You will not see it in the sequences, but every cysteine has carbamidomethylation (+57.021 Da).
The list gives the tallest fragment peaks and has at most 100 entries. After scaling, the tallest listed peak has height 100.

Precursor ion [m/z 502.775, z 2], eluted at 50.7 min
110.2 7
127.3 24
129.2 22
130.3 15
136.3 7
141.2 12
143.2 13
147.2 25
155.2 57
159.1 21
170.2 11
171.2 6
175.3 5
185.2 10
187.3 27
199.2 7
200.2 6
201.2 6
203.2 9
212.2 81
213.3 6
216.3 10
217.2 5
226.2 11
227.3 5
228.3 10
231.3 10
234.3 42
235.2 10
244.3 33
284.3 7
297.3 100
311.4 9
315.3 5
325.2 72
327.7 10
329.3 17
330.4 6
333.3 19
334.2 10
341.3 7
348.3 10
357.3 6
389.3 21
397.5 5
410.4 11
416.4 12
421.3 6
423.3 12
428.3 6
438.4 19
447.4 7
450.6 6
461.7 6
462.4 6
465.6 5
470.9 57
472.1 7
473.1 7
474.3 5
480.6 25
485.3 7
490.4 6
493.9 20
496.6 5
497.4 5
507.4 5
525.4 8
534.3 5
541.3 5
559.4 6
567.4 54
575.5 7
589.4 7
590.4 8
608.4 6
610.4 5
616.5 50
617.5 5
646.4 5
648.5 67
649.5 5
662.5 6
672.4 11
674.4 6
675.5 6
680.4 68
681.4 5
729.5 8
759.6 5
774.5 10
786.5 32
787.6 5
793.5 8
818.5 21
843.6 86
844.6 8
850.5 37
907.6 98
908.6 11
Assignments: 147.2 (y1 +K) | 234.3 (y2 +S) | 333.3 (y3 +V) | 567.4 (y5 +SM(+15.99)) | 680.4 (y6 +I) | 793.5 (y7 +I) | 850.5 (y8 +G) | 907.6 (y9 +G) | 155.2 (b2 +PG) | 212.2 (b3 +G) | 325.2 (b4 +I) | 438.4 (b5 +I) | 525.4 (b6 +S) | 672.4 (b7 +M(+15.99)) | 129.2 (y1-H2O) | 216.3 (y2-H2O) | 315.3 (y3-H2O) | 462.4 (y4-H2O) | 662.5 (y6-H2O) | 507.4 (b6-H2O) | 127.3 (a2) | 297.3 (a4) | 410.4 (a5) | 497.4 (a6) | 493.9 (parent-H2O(2+)) | 681.4 (y6 isotope) | 908.6 (y9 isotope)
Likeliest peptide: PGGIISM(+15.99)VSK (prob. 99%)
Mods: oxidation on M7
Molecular formula: C43H77N11O14S
Monoisotopic mass: 1003.5372 Da
Cleavages seen: 9 of 9
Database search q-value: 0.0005
Measured neutral mass: 1003.535 Da
Residues whose order the peaks leave open: none

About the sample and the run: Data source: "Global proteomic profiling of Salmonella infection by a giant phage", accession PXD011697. Recorded for this sample: organism: Salmonella enterica serovar Typhimurium; material: cells; medium: M9CA medium with glucose. The protease used was trypsin. Spectra from Orbitrap Fusion Lumos. Fragments were measured at unit resolution, so match them within 0.5 m/z.